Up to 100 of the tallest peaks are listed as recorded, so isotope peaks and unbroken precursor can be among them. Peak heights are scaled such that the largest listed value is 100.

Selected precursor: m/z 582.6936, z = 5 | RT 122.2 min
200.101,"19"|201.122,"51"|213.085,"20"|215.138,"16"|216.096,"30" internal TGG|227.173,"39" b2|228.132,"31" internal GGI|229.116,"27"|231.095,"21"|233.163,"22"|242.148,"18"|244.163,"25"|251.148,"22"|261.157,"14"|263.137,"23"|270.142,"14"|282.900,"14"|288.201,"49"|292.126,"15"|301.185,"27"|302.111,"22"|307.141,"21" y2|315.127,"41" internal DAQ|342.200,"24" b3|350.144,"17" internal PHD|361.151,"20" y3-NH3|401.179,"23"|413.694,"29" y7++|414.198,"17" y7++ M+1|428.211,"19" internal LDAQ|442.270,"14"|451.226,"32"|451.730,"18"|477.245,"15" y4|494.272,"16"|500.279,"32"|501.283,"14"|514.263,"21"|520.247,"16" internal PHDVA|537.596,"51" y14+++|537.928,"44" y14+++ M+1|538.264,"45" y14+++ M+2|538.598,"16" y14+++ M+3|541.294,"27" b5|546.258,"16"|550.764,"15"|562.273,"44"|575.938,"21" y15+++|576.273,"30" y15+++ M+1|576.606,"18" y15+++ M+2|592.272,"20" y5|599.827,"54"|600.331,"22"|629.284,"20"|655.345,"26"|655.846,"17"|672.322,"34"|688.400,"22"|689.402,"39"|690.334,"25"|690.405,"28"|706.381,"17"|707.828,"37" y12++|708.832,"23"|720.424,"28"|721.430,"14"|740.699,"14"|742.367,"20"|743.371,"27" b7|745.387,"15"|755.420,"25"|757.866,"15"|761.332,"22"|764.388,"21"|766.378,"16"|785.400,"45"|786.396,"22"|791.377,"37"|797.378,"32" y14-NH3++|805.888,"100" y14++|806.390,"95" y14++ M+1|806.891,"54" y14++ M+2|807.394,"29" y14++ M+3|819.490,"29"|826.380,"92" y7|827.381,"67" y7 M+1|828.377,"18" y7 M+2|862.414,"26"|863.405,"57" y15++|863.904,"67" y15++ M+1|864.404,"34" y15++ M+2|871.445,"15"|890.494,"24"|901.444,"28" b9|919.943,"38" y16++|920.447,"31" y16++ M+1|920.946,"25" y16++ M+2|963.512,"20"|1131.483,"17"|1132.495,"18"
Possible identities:
1. LLDAQMATGGIIDPVNSHHIPHDVAC(cam)K | high
Chemical formula: C125H201N37O39S2; Monoisotopic mass: 2908.4324 Da; Precursor error: -0.3 ppm; Share of listed intensity explained: 50%; Cleavages seen: 13 of 26; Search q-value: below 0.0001; Protein's organism: Sparus aurata; Residues the ladder does not order: A4-Q5, M6-A7, T8-G9, G10-I11, P14-V15, N16-I20, P21-H22, V24-A25, C26-K27

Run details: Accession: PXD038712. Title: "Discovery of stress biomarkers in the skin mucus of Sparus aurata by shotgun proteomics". The origin of the sample is Sparus aurata. Sample conditions: material: skin mucus; treatment: repeated net-handling. The digestion used trypsin. Instrument | Q Exactive.